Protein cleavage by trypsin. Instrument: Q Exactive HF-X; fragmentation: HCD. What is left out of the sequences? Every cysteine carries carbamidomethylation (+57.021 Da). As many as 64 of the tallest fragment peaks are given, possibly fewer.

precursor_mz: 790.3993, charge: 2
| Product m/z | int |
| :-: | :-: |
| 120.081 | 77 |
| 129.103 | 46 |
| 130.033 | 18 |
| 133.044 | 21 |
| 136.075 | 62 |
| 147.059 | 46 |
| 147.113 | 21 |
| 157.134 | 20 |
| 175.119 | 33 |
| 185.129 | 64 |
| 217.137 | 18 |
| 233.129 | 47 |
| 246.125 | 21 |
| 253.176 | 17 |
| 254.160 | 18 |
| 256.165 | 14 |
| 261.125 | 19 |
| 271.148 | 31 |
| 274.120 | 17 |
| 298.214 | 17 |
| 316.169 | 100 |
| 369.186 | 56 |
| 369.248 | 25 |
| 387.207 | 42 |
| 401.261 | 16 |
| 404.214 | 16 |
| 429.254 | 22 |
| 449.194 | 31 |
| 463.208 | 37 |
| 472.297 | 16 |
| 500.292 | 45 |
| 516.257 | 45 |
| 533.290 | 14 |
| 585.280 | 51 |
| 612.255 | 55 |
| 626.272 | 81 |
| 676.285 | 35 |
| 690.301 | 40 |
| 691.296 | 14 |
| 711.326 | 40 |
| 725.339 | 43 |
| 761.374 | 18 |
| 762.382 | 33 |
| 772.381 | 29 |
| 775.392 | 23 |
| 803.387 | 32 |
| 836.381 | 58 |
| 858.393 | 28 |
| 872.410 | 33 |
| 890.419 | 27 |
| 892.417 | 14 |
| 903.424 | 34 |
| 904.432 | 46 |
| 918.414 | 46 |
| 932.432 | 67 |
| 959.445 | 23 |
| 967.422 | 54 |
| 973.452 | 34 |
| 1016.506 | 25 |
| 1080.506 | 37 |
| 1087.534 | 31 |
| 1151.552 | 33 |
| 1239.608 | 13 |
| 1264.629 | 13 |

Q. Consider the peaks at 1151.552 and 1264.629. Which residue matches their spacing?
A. The gap is 113.077, which matches leucine or isoleucine (L/I), residue mass 113.084.

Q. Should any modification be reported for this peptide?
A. Yes. Modification entry: oxidation on M10.

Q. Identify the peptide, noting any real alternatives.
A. LAMLAIMGEM(ox)VQEK 99%

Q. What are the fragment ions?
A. b3 (316.169), b2 (185.129), y7 (836.381), y8 (967.422), y1-H2O (129.103), b5 (500.292), y13-NH3++ (725.339), int. AMLA (387.207), y9 (1080.506), y8-CH4SO (903.424), y10 (1151.552), y7-CH4SO (772.381), y9-CH4SO (1016.506), b4 (429.254), y1 (147.113), a2 (157.134), int. LAI (298.214), a5 (472.297), a4 (401.261), y3 (404.214), y11 (1264.629)

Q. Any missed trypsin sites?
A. No site was missed.